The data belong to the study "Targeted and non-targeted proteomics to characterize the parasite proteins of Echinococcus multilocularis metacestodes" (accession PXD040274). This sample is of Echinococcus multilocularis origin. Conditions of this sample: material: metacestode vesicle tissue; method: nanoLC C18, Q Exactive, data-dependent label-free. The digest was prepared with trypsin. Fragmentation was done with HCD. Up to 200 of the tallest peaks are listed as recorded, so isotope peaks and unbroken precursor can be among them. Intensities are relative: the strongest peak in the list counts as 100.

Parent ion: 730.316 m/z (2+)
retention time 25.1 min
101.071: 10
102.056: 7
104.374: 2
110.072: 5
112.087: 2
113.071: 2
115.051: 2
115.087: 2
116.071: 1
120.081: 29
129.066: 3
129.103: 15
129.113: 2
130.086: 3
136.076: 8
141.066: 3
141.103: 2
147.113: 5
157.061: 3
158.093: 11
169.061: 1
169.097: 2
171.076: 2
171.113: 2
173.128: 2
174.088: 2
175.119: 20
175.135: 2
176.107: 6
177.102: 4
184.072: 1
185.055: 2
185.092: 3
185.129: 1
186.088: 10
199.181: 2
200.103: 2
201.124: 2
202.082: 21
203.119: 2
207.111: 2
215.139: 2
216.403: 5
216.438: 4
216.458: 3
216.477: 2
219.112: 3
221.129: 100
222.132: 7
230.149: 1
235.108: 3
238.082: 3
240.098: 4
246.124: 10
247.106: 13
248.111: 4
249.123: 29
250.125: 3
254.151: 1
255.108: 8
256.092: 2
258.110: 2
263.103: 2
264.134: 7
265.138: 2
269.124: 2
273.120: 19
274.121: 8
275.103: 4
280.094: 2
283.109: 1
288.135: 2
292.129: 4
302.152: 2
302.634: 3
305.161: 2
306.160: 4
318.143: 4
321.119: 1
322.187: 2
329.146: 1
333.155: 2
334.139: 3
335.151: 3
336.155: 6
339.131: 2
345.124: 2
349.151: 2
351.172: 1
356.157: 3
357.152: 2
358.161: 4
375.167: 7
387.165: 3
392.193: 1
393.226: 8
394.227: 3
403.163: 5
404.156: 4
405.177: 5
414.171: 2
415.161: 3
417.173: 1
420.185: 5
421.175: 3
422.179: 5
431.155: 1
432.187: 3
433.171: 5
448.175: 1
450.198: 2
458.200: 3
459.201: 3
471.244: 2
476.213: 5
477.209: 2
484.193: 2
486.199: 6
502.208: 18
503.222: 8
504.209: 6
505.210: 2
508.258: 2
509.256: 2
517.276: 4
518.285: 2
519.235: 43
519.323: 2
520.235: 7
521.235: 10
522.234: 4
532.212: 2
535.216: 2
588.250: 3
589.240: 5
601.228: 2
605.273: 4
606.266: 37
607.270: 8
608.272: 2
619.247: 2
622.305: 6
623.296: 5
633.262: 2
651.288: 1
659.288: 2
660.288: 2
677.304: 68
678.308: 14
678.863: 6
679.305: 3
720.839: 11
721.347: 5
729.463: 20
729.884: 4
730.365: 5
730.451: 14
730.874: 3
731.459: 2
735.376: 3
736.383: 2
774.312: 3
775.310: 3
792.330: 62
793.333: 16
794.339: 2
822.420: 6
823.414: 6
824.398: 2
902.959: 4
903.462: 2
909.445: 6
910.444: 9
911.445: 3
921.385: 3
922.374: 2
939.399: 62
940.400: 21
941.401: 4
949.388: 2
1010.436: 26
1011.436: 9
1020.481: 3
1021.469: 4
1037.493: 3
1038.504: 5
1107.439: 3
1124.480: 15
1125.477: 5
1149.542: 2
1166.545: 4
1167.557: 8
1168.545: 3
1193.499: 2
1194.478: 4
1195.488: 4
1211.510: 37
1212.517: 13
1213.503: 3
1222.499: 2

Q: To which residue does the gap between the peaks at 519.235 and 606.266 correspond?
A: The spacing of 87.031 matches serine (S), whose residue mass is 87.032.

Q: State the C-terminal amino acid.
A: It is arginine (R).

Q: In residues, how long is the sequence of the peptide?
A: Peptide length = 13 residues.

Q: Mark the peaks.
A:
175.119 → y1+
335.151 → y2+
422.179 → y3+
519.235 → y4+
606.266 → y5+
677.304 → y6+
792.330 → y7+
939.399 → y8+
1010.436 → y9+
1124.480 → y10+
1211.510 → y11+
249.123 → b2+
336.155 → b3+
450.198 → b4+
521.235 → b5+
158.093 → y1-NH3+
502.208 → y4-NH3+
588.250 → y5-H2O+
589.240 → y5-NH3+
659.288 → y6-H2O+
775.310 → y7-NH3+
921.385 → y8-H2O+
922.374 → y8-NH3+
1193.499 → y11-H2O+
1194.478 → y11-NH3+
318.143 → b3-H2O+
432.187 → b4-H2O+
433.171 → b4-NH3+
503.222 → b5-H2O+
504.209 → b5-NH3+
221.129 → a2+
174.088 → internal SN-CO
184.072 → internal SN-H2O
185.092 → internal SP
186.088 → internal NA
202.082 → internal SN
207.111 → internal FS-CO
219.112 → internal AF
235.108 → internal FS
255.108 → internal SNA-H2O
263.103 → internal FD
273.120 → internal SNA
333.155 → internal NAF
334.139 → internal AFD
345.124 → internal PSC(cam)
349.151 → internal FSN
405.177 → internal AFDA
420.185 → internal FSNA
421.175 → internal FDAS
112.087 → immonium R-NH3
120.081 → immonium F
129.113 → immonium R
222.132 → a2+ 13C
250.125 → b2+ 13C
274.121 → internal SNA 13C
505.210 → b5-NH3+ 13C
520.235 → y4+ 13C
522.234 → b5+ 13C
607.270 → y5+ 13C
608.272 → y5+ 13C2
678.308 → y6+ 13C
679.305 → y6+ 13C2
793.333 → y7+ 13C
794.339 → y7+ 13C2
940.400 → y8+ 13C
941.401 → y8+ 13C2
1011.436 → y9+ 13C
1125.477 → y10+ 13C
1195.488 → y11-NH3+ 13C
1212.517 → y11+ 13C

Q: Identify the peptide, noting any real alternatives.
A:
- TFSNAFDASPSC(cam)R - firm, 99%

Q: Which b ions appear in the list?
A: b2, b3, b4 and b5.

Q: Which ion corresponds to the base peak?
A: At m/z 221.129 the ion is a2+, which denotes the first 2 residues (TF), charge 1+, minus CO.

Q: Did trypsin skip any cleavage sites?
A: None were missed.

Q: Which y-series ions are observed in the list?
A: y1, y2, y3, y4, y5, y6, y7, y8, y9, y10 and y11.